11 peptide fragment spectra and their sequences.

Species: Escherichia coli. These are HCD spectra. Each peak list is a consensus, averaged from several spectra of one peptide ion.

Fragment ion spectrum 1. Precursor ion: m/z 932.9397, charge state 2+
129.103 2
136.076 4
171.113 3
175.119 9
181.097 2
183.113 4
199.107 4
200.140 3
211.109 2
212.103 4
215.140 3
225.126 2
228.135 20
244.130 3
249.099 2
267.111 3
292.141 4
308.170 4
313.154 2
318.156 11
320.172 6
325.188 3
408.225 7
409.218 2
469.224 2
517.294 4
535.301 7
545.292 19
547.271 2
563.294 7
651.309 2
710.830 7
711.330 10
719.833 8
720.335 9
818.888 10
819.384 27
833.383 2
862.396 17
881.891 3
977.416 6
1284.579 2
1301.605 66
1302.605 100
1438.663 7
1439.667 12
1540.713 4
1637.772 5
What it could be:
* LNPTHPN(+0.98)IDYVMYMR, 0.99
Elemental formula: C83H125N21O24S2 | Monoisotopic mass: 1863.8648 Da | Source protein: Outer membrane protein assembly factor BamD (bamD, P0AC02)
Peaks accounted for: y10 1302.61, y13++ 819.38, b2 228.14, b5-H2O 545.29, y6 862.40, y11 1439.67, y11-H2O++ 711.33, y1 175.12, y11++ 720.34, b5 563.29, b4-H2O 408.23, a5 535.30, y7 977.42, y13 1637.77, y12 1540.71, internal NP 212.10, b3-NH3 308.17, internal PT 199.11, immonium Y 136.08, b3 325.19, a2 200.14, internal PT-CO 171.11, internal PT-H2O 181.10, y10-H2O 1284.58, b2-NH3 211.11, y3 469.22, b4-NH3 409.22, internal NPT 313.15

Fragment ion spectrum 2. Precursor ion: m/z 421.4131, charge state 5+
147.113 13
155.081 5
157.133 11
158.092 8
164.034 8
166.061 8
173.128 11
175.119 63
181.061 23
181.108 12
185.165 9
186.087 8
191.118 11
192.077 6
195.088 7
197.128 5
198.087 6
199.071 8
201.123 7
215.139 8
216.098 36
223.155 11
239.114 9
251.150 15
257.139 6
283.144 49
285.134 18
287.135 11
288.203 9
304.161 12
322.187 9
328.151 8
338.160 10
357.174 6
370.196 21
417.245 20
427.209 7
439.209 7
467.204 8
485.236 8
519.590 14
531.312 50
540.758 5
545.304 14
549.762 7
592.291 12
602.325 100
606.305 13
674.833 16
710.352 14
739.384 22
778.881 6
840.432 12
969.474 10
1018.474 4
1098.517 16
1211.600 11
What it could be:
* LSQAFHAHLEETHGQIER, 0.99
Elemental formula: C91H139N29O29 | Monoisotopic mass: 2102.0293 Da | Source protein: Protein YciF (yciF, P21362)
Peaks accounted for: y5 602.33, y1 175.12, internal SQ 216.10, y6 739.38, y6++ 370.20, y3 417.25, internal FH 285.13, y9 1098.52, y11++ 674.83, internal HL 251.15, y13+++ 519.59, y12++ 710.35, y4 545.30, y10++ 606.31, y15+++ 592.29, y7 840.43, y2 304.16, y2-NH3 287.14, a2 173.13, y10 1211.60, internal HL-CO 223.16, y8 969.47, internal TH 239.11, internal AHL 322.19, y1-NH3 158.09, y8++ 485.24, internal GQ 186.09, internal HG 195.09, y9++ 549.76, internal AFHA 427.21, b2 201.12, internal SQ-H2O 198.09, internal FH-CO 257.14, y13++ 778.88, y9-H2O++ 540.76

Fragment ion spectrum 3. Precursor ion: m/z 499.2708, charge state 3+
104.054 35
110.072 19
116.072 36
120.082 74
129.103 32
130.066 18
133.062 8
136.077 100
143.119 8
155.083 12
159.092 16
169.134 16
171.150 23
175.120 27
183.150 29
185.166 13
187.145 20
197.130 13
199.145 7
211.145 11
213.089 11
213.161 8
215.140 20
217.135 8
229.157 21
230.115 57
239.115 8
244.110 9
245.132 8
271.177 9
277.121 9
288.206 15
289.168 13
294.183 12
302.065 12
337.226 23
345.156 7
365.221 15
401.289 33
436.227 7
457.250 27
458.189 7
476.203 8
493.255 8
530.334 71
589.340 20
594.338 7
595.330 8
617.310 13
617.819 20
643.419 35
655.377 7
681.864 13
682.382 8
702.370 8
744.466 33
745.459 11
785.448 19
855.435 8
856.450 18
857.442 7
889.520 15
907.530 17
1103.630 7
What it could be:
* MGWTLYTLELLR, 0.99
Elemental formula: C70H110N16O18S | Monoisotopic mass: 1494.7905 Da | Source protein: Anaerobic glycerol-3-phosphate dehydrogenase subunit C (glpC, P0A996)
Peaks accounted for: immonium Y 136.08, y4 530.33, y5 643.42, immonium M 104.05, y6 744.47, y3 401.29, y1 175.12, y7 907.53, immonium W 159.09, y7-H2O 889.52, y2 288.21, y6 M+1 745.46, y2-NH3 271.18, b4 476.20, b4-H2O 458.19, internal GWT 345.16

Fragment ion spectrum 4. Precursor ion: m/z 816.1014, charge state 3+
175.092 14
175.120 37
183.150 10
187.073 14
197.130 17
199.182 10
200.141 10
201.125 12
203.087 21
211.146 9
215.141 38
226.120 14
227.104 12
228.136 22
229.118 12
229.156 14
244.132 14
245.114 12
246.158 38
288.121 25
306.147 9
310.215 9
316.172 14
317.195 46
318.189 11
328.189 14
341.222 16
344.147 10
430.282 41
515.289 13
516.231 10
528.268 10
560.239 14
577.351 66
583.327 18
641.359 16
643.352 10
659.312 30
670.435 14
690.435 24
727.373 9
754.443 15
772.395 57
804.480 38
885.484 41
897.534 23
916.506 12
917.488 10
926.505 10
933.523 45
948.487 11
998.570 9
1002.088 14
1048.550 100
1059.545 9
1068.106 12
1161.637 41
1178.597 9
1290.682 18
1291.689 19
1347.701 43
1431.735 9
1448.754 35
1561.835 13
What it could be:
* MALEDVLIITGELDENLFLAAR, 0.99
Elemental formula: C109H180N26O35S | Monoisotopic mass: 2445.2825 Da | Source protein: Large ribosomal subunit protein uL4 (rplD, P60723)
Peaks accounted for: y9 1048.55, y5 577.35, b7 772.40, y3 317.20, y8 933.52, y12 1347.70, b8 885.48, y10 1161.64, y4 430.28, y7 804.48, y2 246.16, internal IT 215.14, y1 175.12, y13 1448.75, b6 659.31, internal TGE 288.12, y6 690.44, internal NL 228.14, b2 203.09, y11 M+1 1291.69, y11 1290.68, internal IT-H2O 197.13, a2 175.09, b5 560.24, b3 316.17, internal DVL 328.19, internal GE 187.07, y14 1561.84, internal LD 229.12, internal LD-CO 201.13, internal NL-CO 200.14, internal EDV 344.15, b9 998.57, y13-NH3 1431.74

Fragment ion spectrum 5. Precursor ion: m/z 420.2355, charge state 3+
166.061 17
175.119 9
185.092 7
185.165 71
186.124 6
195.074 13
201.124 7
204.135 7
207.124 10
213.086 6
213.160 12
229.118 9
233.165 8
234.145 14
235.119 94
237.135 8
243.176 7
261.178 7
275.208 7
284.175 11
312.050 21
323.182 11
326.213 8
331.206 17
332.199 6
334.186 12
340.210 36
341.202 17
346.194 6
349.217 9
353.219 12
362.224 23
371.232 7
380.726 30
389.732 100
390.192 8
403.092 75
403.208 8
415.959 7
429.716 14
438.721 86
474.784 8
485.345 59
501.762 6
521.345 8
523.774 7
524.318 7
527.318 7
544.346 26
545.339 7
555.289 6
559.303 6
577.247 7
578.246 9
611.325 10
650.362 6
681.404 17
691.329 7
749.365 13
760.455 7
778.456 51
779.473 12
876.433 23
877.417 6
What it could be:
* LVAVPH(+79.97)SKLSK, 0.90
Elemental formula: C54H96N15O17P | Monoisotopic mass: 1257.6846 Da | Source protein: Inorganic pyrophosphatase (ppa, P0A7A9)
Peaks accounted for: y7++ 438.72, a2 185.17, y5-H2O 544.35, y7 876.43, y7-H2O++ 429.72, y2 234.15, b2 213.16, y6++ 390.19, y9++ 523.77

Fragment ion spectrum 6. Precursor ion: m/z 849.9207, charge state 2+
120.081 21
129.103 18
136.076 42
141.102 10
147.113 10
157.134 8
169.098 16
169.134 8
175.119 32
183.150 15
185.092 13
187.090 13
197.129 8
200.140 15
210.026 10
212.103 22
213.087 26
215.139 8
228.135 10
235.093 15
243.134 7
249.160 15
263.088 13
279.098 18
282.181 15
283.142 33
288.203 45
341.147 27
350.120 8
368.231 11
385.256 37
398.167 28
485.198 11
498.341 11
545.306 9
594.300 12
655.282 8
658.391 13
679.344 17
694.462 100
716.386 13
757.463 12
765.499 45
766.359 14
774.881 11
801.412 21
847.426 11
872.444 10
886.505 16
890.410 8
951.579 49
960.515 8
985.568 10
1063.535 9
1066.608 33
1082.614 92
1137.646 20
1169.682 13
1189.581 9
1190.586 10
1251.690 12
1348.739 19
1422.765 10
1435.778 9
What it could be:
* MMSPN(+0.98)ADWAPVLPIR, 0.99
Elemental formula: C76H119N19O21S2 | Monoisotopic mass: 1697.8269 Da | Source protein: Cell division protein FtsP (ftsP, P26648)
Peaks accounted for: y6 694.46, y8 951.58, y7 765.50, y2 288.20, y3 385.26, y9 1066.61, y1 175.12, y10 1137.65, a2 235.09, b2 263.09, y4 498.34, y3-NH3 368.23, b3 350.12

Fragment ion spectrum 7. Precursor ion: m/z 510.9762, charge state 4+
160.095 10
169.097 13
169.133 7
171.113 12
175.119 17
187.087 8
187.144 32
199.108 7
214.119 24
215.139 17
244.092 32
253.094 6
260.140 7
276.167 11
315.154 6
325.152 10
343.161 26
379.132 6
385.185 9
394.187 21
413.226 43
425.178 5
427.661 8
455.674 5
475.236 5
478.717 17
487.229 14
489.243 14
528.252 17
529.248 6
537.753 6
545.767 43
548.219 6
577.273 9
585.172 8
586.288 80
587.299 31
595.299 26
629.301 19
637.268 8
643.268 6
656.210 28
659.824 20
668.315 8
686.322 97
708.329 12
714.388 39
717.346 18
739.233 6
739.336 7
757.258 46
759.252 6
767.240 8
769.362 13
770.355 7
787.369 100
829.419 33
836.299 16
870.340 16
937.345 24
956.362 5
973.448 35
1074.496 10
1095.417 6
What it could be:
* LTADHGC(+57.02)DPTWTGTDHTR, 0.99
Elemental formula: C84H125N27O31S | Monoisotopic mass: 2039.8756 Da | Source protein: Phosphopentomutase (deoB, P0A6K6)
Peaks accounted for: y7 787.37, y6 686.32, y3 413.23, y8 973.45, a2 187.14, y7++ 394.19, y5 629.30, y8-NH3++ 478.72, b2 215.14, y4 528.25, y1 175.12, b8 870.34, y8++ 487.23, y7-H2O 769.36, internal PT-CO 171.11, y2 276.17, y8+++ 325.15, y9 1074.50, y7-H2O++ 385.19, b6-H2O 577.27, y6-H2O 668.32, y7-H2O M+1 770.36, internal PT 199.11, y17+++ 643.27, y5++ 315.15, internal DH 253.09, y4 M+1 529.25, y9++ 537.75, internal TADH 425.18

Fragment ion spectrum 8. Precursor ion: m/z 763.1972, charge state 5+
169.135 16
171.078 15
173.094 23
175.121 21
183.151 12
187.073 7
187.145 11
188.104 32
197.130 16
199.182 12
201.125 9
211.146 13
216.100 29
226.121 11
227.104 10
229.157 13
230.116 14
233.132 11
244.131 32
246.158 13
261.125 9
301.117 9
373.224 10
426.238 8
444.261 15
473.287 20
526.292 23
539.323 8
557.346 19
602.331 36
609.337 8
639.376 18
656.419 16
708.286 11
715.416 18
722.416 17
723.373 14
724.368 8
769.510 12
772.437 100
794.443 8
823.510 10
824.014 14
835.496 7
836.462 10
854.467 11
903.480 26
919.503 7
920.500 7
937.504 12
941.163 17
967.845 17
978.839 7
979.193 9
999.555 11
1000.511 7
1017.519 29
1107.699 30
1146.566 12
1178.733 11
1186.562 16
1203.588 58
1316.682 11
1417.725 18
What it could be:
* LRTHTTMN(+0.98)LTELKN(+0.98)TPVSELITLGENMGLENLAR, 0.90
Elemental formula: C162H275N45O56S2 | Monoisotopic mass: 3810.9496 Da
Peaks accounted for: y7 772.44, y11 1203.59, y5 602.33, y9 1017.52, y8 903.48, internal PVSEL 526.29, y1 175.12, y4 473.29, y13 1417.73, y6 715.42, internal PVSELI 639.38, y11-NH3 1186.56, y2 246.16, y10 1146.57, y12 1316.68, internal GEN 301.12

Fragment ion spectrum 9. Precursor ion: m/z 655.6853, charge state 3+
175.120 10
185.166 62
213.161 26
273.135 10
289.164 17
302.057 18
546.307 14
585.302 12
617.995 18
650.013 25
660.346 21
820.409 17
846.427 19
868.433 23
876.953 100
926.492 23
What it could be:
* LVLVRHGESQWNKENR, 0.99
Elemental formula: C85H137N29O25 | Monoisotopic mass: 1964.0340 Da | Source protein: 2,3-bisphosphoglycerate-dependent phosphoglycerate mutase (gpmA, P62707)
Peaks accounted for: y14++ 876.95, a2 185.17, b2 213.16, precursor-NH3+++ 650.01, y15++ 926.49, y14-NH3++ 868.43, y5 660.35, y6 846.43, y15+++ 618.00, y13++ 820.41, y2 289.16, y4 546.31, y1 175.12

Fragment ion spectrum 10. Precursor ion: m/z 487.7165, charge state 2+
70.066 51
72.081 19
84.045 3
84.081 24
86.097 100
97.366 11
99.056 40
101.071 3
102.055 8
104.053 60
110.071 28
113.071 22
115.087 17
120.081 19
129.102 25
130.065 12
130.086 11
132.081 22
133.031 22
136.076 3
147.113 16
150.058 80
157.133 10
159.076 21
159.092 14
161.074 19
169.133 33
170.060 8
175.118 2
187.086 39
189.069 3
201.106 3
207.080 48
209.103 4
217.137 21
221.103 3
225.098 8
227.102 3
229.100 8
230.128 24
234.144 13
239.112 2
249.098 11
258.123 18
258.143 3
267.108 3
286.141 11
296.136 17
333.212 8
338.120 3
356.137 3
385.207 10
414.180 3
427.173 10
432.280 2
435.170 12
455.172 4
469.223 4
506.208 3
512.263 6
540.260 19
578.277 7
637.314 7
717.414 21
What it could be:
* LMSHAPMGM, 0.99
Elemental formula: C40H67N11O11S3 | Monoisotopic mass: 973.4184 Da | Source protein: N-acetylneuraminate epimerase (nanM, P39371)
Peaks accounted for: immonium L/I 86.10, y1 150.06, immonium M 104.05, immonium P 70.07, y2 207.08, immonium H 110.07, a2 217.14, b5 540.26, internal SHA 296.14, y4 435.17, internal MSHA 427.17, internal PM 229.10, internal SH 225.10, b6 637.31, a5 512.26, internal HA 209.10, b4 469.22, y5 506.21, y3 338.12, internal MSH 356.14, internal PM-CO 201.11, y2-H2O 189.07

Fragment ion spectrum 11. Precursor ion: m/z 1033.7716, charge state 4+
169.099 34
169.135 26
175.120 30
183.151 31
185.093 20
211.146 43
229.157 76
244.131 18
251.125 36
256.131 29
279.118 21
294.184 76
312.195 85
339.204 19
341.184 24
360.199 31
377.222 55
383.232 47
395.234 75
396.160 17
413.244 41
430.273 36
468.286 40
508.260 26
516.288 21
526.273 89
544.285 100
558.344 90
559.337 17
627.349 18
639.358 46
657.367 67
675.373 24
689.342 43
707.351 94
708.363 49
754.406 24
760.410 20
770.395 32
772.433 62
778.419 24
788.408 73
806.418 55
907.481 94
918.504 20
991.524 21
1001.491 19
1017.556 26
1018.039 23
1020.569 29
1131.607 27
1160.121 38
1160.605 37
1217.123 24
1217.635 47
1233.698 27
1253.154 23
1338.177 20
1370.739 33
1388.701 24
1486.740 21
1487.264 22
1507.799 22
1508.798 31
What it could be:
* MFSPAIGIVEDPVTGNANGPMGAWLVHHNVLPHDGNVLR, 0.90
Elemental formula: C184H283N53O52S2 | Monoisotopic mass: 4131.0571 Da | Source protein: Uncharacterized isomerase YddE (yddE, P37757)
Peaks accounted for: y8 907.48, y5 558.34, y22++ M+1 1217.64, y21++ 1160.12, b11 1160.61, a2 251.13, y12 1370.74, y13 M+1 1508.80, y1 175.12, y9 1020.57, internal SPA 256.13, y11 1233.70, y20++ 1131.61, y18++ 1017.56, y26++ 1388.70, y13++ 754.41, y22++ 1217.12, y28++ M+1 1487.26, y13 1507.80, b2 279.12, y28+++ 991.52, y28++ 1486.74, y25++ 1338.18, internal PAIG 339.20